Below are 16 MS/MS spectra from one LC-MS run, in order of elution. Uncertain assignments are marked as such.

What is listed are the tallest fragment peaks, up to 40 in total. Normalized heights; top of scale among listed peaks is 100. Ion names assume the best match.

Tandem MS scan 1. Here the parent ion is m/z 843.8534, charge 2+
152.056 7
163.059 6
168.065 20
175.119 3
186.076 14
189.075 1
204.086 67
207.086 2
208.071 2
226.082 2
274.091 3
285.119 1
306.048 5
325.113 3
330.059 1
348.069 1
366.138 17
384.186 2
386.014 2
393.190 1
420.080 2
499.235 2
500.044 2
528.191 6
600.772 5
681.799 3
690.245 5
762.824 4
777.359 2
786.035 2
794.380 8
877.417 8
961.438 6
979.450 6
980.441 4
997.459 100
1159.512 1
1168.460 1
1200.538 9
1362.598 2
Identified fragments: [(175.119, "y1"), (393.190, "y3"), (285.119, "b3-H2O"), (384.186, "b4-H2O"), (168.065, "oxonium HexNAc-2H2O"), (186.076, "oxonium HexNAc-H2O"), (204.086, "oxonium HexNAc"), (366.138, "oxonium HexHexNAc"), (499.235, "Y1^2+"), (528.191, "oxonium Hex2HexNAc"), (600.772, "Y2^2+"), (681.799, "Y3^2+"), (762.824, "Y4^2+"), (794.380, "Y0"), (997.459, "Y1"), (1200.538, "Y2"), (1362.598, "Y3")]
What it could be:
- N(+892.32)STVMSR | very likely
Measured neutral mass: 1685.692 Da

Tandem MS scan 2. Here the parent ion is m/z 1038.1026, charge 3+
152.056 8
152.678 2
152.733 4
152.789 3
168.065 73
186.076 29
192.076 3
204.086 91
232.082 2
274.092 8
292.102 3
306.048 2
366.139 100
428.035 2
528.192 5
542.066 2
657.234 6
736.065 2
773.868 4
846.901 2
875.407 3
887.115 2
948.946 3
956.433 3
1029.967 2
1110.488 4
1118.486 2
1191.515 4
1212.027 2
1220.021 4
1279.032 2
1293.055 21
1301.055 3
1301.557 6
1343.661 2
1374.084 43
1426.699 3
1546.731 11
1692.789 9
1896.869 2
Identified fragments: none made
What it could be: unidentified
Measured neutral mass: 3111.286 Da

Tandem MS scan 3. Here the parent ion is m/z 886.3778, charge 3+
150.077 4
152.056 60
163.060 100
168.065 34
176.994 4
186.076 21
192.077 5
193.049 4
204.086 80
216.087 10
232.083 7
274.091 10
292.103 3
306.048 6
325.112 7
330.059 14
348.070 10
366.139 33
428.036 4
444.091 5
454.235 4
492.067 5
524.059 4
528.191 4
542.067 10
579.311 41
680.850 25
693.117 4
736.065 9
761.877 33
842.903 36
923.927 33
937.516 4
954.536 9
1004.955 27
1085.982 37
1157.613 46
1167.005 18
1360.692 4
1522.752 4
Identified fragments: none made
What it could be: no peptide assigned
Measured neutral mass: 2656.112 Da

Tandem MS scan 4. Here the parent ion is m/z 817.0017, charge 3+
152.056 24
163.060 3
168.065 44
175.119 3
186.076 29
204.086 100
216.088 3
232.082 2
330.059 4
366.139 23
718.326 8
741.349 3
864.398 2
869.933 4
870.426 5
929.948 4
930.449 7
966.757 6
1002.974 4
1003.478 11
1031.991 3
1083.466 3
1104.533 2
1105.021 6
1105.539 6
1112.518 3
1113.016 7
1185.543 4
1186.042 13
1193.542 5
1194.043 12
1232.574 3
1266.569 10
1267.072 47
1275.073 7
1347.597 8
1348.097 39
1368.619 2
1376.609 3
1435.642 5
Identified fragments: none made
What it could be: none found
Measured neutral mass: 2447.983 Da

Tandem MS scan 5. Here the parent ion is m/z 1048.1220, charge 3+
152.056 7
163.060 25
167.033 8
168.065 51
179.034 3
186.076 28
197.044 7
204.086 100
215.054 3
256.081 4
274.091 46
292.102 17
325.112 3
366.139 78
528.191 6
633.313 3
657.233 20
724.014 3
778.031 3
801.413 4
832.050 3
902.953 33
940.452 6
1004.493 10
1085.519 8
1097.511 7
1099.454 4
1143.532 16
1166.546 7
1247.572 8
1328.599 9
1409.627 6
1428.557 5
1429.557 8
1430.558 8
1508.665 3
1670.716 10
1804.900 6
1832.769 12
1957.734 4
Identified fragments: none made
What it could be: not identified
Measured neutral mass: 3141.344 Da

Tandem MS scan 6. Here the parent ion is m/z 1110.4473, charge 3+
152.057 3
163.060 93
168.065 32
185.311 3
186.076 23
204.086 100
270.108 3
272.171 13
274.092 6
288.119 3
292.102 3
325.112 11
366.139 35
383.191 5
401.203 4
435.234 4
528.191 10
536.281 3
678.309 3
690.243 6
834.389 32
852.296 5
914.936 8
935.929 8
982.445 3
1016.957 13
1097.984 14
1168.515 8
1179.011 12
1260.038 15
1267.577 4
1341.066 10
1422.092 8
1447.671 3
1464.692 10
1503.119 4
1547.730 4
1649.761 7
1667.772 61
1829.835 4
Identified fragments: [(272.171, "y2"), (435.234, "y3"), (536.281, "y4"), (288.119, "b3"), (401.203, "b4"), (270.108, "b3-H2O"), (383.191, "b4-H2O"), (168.065, "oxonium HexNAc-2H2O"), (186.076, "oxonium HexNAc-H2O"), (204.086, "oxonium HexNAc"), (366.139, "oxonium HexHexNAc"), (528.191, "oxonium Hex2HexNAc"), (678.309, "Y3^3+"), (834.389, "Y1^2+"), (935.929, "Y2^2+"), (1016.957, "Y3^2+"), (1097.984, "Y4^2+"), (1179.011, "Y5^2+"), (1464.692, "Y0"), (1667.772, "Y1")]
What it could be:
- EASIVGENETYPR, glycosylated (about 1865 Da of glycan, composition uncertain) | very likely
Measured neutral mass: 3328.320 Da

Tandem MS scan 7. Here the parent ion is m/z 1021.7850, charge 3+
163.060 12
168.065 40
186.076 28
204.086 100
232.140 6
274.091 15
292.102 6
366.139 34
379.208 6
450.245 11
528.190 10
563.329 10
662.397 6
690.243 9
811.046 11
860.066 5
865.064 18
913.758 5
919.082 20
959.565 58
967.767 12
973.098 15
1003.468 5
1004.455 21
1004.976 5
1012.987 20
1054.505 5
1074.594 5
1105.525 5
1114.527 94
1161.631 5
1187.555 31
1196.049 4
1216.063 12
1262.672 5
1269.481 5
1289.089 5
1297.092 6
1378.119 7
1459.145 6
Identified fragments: [(232.140, "y2"), (379.208, "y3"), (450.245, "y4"), (563.329, "y5"), (662.397, "y6"), (959.565, "y9"), (1074.594, "y10"), (1161.631, "y11"), (1262.672, "y12"), (168.065, "oxonium HexNAc-2H2O"), (186.076, "oxonium HexNAc-H2O"), (204.086, "oxonium HexNAc"), (366.139, "oxonium HexHexNAc"), (528.190, "oxonium Hex2HexNAc"), (811.046, "Y2^3+"), (865.064, "Y3^3+"), (919.082, "Y4^3+"), (973.098, "Y5^3+"), (1012.987, "Y0^2+"), (1114.527, "Y1^2+"), (1187.555, "Y1+Fuc^2+"), (1216.063, "Y2^2+"), (1289.089, "Y2+Fuc^2+"), (1297.092, "Y3^2+"), (1378.119, "Y4^2+"), (1459.145, "Y5^2+")]
What it could be:
- SSC(+57.02)GKENTSDPSLVIAFGR plus an N-glycan near 1038 Da; its composition is open | very likely
Measured neutral mass: 3062.333 Da

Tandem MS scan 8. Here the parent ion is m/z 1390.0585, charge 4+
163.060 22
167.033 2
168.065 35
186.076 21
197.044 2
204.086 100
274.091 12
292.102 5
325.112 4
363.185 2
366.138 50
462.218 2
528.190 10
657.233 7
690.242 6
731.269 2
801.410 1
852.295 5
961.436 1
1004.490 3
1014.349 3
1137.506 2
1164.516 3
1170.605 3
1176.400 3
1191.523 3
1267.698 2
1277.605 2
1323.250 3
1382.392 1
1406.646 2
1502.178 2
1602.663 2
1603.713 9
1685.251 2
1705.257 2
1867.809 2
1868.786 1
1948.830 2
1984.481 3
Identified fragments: none made
What it could be: unidentified
Measured neutral mass: 5556.205 Da

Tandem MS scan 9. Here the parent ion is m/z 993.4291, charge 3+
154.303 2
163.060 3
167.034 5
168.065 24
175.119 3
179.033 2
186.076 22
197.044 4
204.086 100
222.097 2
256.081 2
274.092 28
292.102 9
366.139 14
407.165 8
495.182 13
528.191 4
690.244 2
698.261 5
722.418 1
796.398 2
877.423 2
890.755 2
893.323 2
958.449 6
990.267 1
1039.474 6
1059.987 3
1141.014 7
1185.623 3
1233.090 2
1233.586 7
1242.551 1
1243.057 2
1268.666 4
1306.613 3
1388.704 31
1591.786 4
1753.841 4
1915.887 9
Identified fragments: [(175.119, "y1"), (722.418, "y6"), (168.065, "oxonium HexNAc-2H2O"), (186.076, "oxonium HexNAc-H2O"), (204.086, "oxonium HexNAc"), (274.092, "oxonium NeuAc-H2O"), (292.102, "oxonium NeuAc"), (366.139, "oxonium HexHexNAc"), (528.191, "oxonium Hex2HexNAc"), (796.398, "Y2^2+"), (877.423, "Y3^2+"), (958.449, "Y4^2+"), (1039.474, "Y5^2+"), (1185.623, "Y0"), (1388.704, "Y1"), (1591.786, "Y2"), (1753.841, "Y3"), (1915.887, "Y4")]
What it could be:
- SYN(+1792.65)VTSVLFR | very likely
Measured neutral mass: 2977.265 Da

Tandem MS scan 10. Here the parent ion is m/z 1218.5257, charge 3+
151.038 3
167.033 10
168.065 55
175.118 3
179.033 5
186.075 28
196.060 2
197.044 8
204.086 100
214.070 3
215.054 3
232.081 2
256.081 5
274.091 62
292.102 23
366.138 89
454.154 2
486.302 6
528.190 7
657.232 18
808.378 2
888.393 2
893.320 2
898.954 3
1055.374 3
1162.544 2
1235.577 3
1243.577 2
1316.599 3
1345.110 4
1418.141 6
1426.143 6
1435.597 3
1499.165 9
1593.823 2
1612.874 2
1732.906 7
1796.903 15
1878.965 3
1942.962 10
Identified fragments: none made
What it could be: none found
Measured neutral mass: 3652.555 Da

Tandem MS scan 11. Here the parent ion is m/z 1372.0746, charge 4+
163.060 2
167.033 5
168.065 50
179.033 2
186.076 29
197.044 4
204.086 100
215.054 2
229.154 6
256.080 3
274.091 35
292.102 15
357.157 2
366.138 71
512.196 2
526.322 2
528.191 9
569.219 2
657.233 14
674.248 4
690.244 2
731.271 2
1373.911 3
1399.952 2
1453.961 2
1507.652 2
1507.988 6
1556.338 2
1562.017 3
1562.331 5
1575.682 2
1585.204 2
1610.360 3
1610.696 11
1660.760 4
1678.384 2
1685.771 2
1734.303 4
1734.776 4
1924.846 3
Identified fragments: none made
What it could be: unassigned
Measured neutral mass: 5484.269 Da

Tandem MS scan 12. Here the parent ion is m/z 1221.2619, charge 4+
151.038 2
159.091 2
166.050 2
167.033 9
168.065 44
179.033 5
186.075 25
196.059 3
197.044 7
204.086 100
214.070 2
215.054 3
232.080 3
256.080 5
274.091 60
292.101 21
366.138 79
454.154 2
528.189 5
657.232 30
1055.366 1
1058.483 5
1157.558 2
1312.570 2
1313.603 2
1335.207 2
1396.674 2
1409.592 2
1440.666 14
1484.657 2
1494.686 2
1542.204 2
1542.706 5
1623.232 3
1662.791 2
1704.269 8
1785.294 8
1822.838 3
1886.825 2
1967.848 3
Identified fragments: none made
What it could be: none found
Measured neutral mass: 4881.018 Da

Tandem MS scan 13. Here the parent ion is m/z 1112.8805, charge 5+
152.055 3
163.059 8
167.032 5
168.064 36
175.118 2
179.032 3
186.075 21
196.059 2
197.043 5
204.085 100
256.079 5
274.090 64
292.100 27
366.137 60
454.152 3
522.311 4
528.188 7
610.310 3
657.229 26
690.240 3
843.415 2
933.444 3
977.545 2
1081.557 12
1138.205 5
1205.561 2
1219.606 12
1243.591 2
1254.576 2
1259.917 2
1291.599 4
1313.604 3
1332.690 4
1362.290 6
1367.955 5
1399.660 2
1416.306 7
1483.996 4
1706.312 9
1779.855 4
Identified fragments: none made
What it could be: none found
Measured neutral mass: 5559.366 Da

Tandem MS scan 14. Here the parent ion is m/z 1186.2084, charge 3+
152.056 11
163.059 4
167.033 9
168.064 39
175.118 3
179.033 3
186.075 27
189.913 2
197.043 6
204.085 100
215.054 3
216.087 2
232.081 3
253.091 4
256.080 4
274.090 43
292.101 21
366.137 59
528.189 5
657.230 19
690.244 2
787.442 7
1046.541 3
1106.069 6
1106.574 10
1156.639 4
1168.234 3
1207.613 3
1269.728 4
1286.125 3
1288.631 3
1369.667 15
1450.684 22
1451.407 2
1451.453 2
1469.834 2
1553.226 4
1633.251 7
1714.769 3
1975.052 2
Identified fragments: [(175.118, "y1"), (787.442, "y7"), (1156.639, "y10"), (1269.728, "y11"), (1469.834, "y13"), (253.091, "b2"), (168.064, "oxonium HexNAc-2H2O"), (186.075, "oxonium HexNAc-H2O"), (204.085, "oxonium HexNAc"), (274.090, "oxonium NeuAc-H2O"), (292.101, "oxonium NeuAc"), (366.137, "oxonium HexHexNAc"), (528.189, "oxonium Hex2HexNAc"), (657.230, "oxonium HexHexNAcNeuAc"), (1106.069, "Y1^2+"), (1207.613, "Y2^2+"), (1288.631, "Y3^2+"), (1369.667, "Y4^2+"), (1450.684, "Y5^2+"), (1106.574, "Y1^2+ iso1")]
What it could be:
- DHN(+1548.54)ATSILQQLPLLSAMR | very likely
Measured neutral mass: 3555.603 Da

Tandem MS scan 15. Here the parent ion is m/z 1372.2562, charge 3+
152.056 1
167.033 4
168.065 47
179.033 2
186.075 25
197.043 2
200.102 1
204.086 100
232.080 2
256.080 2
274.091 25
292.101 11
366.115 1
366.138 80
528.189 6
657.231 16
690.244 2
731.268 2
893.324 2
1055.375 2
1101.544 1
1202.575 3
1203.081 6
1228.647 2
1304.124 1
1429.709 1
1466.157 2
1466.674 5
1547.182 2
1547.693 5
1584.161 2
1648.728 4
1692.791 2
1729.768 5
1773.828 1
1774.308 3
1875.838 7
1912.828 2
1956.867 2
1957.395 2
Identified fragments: none made
What it could be: unknown
Measured neutral mass: 4113.747 Da

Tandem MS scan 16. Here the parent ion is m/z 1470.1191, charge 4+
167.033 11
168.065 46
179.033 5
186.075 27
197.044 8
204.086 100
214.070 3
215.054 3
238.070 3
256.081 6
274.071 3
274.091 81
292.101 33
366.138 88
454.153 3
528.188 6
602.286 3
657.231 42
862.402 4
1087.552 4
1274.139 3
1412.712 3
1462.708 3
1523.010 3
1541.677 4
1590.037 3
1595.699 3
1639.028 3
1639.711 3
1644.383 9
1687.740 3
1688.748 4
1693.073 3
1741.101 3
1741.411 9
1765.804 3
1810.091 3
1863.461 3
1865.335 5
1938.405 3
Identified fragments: none made
What it could be: unidentified
Measured neutral mass: 5876.447 Da

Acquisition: Digestion was done with trypsin. Peptides were fragmented with HCD.